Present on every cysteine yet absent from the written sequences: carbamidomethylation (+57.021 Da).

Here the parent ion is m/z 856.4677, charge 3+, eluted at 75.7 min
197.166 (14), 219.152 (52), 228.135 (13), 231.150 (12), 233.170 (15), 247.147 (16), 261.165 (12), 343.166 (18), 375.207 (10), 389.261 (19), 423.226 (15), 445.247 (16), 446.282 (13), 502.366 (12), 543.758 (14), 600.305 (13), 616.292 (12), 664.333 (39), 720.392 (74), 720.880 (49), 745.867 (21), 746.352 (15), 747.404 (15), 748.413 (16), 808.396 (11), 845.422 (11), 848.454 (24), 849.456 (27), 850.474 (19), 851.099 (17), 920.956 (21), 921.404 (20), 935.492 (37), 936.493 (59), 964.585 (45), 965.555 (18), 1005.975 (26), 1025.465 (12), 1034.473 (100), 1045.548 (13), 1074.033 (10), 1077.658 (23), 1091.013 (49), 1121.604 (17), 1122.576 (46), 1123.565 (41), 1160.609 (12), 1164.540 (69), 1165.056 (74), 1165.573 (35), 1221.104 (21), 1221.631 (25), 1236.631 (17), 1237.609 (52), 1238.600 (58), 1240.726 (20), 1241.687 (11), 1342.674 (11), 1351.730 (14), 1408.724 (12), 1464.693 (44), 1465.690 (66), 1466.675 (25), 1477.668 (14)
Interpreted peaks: 964.585 -> y8; 1077.658 -> y9 +L; 1240.726 -> y10 +Y; 543.758 -> b10(2+); 600.305 -> b11(2+) +L; 664.333 -> b12(2+) +Q; 745.867 -> b13(2+) +Y; 261.165 -> y4-NH3(2+); 746.352 -> b7-NH3; 850.474 -> p-H2O(3+)
What it could be:
1. DAEPRPPHGELQYLGQIQHILR: 60%
2. other: 40%
Observed mass: 2566.381 Da

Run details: The origin of the sample is Homo sapiens. Urea lysis, FASP trypsin digestion; nanoLC (EASY nLC 1200, 30 cm C18, 150 min gradient) on Q Exactive HF-X, data-dependent acquisition, HCD top 60. Experimental condition: strain: HK-2; material: cells. Digested with trypsin. Precursor fragmentation: HCD.